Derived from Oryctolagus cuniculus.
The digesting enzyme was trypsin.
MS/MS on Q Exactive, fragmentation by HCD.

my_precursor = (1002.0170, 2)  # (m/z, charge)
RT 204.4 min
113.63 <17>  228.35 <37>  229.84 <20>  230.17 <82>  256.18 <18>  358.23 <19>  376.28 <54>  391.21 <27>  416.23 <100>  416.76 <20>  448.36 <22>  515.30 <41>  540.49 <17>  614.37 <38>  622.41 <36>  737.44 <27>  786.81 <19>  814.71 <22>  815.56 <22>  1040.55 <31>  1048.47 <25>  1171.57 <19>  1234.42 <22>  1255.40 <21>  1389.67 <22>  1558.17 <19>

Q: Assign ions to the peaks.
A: y1 +K(tmt) (376.28); y3 +FV (622.41); y4 +D (737.44); y7 +STD (1040.55); y8 +M (1171.57); y10 +MS (1389.67); b2 +(tmt)-AD (416.23); b3 +V (515.30); b4 +V (614.37); whole tag (230.17)

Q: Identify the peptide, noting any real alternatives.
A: (tmt)-ADVVMSMSTDDFVK(tmt) (confidence 0.99)

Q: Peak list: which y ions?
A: y1, y3, y4, y7, y8 and y10.